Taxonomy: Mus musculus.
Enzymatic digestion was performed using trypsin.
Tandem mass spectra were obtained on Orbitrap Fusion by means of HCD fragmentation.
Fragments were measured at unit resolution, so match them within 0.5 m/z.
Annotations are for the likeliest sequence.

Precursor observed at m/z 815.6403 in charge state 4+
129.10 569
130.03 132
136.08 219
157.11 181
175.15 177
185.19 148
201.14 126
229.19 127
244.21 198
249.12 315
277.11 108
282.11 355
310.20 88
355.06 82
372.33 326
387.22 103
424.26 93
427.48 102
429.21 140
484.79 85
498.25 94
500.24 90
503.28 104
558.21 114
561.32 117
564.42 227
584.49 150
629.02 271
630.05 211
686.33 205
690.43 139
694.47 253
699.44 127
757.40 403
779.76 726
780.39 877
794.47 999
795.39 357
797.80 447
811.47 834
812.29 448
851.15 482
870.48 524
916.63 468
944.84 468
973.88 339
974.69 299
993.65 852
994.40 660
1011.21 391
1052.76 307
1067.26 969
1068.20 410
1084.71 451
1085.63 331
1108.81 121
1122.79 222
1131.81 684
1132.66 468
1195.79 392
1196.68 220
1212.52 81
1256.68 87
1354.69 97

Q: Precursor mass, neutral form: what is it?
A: Result 3258.532 Da; calc: (m/z − 1.00728) × 4.

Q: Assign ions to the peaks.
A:
794.47	y13^2
1067.26	y18^2
780.39	b14^2
993.65	y25^3
811.47	precursor-18^4
1131.81	y19^2
870.48	b8
851.15	y14^2
944.84	y24^3
916.63	y15^2
797.80	y20^3
757.40	b7
1195.79	y20^2
282.11	b3
973.88	y16^2
694.47	y11^2
564.42	b10^2
1122.79	y19-18^2
686.33	b6
157.11	y1-18
175.15	y1
429.21	b4
561.32	y9^2
558.21	b5
500.24	b9^2

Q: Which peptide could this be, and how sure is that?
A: SGHFEQAIKEGEDMIAEEHFGSEKIRER
Estimated probability: 0.99
Competing matches: nothing close

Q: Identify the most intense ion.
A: What appears at m/z 794.47 is y13^2, namely the last 13 residues (AEEHFGSEKIRER), charge 2+.

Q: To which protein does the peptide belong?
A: Spectrin beta chain, non-erythrocytic 1 (Sptbn1, Q62261), residues 691 to 718.

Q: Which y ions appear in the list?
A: y1, y9, y11, y13, y14, y15, y16, y18, y19, y20, y24 and y25.